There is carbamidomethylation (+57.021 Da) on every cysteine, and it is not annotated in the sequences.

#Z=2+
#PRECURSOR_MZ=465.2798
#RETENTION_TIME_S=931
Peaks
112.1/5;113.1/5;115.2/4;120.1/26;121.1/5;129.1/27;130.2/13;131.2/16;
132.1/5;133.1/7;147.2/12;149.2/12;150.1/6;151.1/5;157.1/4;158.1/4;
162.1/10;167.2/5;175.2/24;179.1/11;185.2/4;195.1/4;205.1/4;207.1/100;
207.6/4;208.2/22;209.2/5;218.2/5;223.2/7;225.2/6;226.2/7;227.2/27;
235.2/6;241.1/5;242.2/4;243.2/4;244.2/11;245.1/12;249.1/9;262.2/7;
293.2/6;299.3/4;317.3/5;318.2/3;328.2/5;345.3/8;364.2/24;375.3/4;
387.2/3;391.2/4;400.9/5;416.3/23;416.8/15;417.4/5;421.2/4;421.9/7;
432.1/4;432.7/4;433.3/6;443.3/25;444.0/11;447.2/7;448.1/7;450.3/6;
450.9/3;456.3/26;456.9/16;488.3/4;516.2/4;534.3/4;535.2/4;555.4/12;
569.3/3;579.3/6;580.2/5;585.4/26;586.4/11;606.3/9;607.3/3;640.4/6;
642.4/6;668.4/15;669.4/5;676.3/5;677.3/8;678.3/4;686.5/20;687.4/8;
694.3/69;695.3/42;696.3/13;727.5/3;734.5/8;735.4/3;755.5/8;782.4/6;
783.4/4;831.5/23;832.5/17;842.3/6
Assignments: 175.2 y1; 262.2 y2; 375.3 y3; 488.3 y4; 585.4 y5; 686.5 y6; 244.2 b2; 345.3 b3; 555.4 b5; 668.4 b6; 755.5 b7; 157.1 y1-H2O; 158.1 y1-NH3; 245.1 y2-NH3; 226.2 b2-H2O; 227.2 b2-NH3; 328.2 b3-NH3; 317.3 a3; 456.3 precursor-H2O(2+); 586.4 y5 iso1; 687.4 y6 iso1
Proposed peptides: {"SRTPLISR": "firm, 99%"}
Elemental formula: C39H72N14O12
Taxon: Mus musculus
Stretches of unproven order: S1-R2

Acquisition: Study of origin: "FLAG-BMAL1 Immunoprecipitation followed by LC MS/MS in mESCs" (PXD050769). Origin (species): Mus musculus. The sample: strain: embryonic stem cells; material: nuclear extract; genotype: FLAG-BMAL1 expressing; treatment: anti-FLAG immunoprecipitation; extract: anti-FLAG pull-down, on-bead tryptic digest. Protease: trypsin. Measured on LTQ Orbitrap (HCD). Fragment tolerance: 0.5 m/z.